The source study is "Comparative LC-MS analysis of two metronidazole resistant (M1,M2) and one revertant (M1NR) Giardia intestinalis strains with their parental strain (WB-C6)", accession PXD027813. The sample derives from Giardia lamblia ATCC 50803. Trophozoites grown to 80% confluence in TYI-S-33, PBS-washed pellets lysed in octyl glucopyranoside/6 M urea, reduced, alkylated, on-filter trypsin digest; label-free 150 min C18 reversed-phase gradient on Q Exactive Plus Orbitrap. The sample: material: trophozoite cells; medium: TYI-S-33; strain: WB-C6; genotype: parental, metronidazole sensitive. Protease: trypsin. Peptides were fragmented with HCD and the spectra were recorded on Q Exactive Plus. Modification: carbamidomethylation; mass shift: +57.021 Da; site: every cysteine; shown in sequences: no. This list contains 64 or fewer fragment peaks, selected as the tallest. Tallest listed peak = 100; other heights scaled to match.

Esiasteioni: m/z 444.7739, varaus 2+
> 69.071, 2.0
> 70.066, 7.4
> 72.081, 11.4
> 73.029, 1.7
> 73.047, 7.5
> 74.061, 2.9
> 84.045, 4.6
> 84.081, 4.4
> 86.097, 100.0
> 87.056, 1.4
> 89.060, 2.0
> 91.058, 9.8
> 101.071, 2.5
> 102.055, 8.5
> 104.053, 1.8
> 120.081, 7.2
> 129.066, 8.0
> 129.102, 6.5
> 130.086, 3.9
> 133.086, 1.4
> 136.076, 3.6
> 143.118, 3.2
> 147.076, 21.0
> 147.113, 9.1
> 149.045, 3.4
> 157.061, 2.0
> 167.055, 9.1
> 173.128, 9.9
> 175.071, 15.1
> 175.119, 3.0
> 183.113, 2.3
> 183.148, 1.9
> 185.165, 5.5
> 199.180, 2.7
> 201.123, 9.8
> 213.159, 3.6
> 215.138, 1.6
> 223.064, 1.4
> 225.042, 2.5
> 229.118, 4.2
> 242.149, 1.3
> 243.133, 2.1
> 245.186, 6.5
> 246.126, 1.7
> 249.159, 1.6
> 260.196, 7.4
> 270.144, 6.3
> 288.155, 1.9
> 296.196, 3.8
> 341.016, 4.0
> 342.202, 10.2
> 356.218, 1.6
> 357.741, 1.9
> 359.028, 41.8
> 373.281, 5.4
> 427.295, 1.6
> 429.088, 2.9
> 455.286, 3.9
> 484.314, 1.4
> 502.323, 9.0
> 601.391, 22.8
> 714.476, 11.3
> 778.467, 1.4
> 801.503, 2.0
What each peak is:
147.11 y1
260.20 y2
373.28 y3
502.32 y4
601.39 y5
714.48 y6
357.74 y6 2+
801.50 y7
175.07 b2
288.16 b3
129.10 y1-H2O
130.09 y1-NH3
484.31 y4-H2O
157.06 b2-H2O
270.14 b3-H2O
147.08 a2
173.13 int SI-CO
183.11 int SI-H2O
185.17 int IV-CO
201.12 int SI
213.16 int IV
215.14 int EL-CO
229.12 int VE
243.13 int EL
342.20 int IVE
356.22 int ELL
455.29 int IVEL
72.08 imm(V)
84.05 imm(E-H2O)
84.08 imm(K-NH3)
86.10 imm(L/I)
102.06 imm(E)
Likeliest peptide: SSIVELLK
How sure: confident
Elemental formula: C40H73N9O13 | Precursor mass error: +0.5 ppm | Backbone bonds with an ion: 7 of 7 | Species: Giardia intestinalis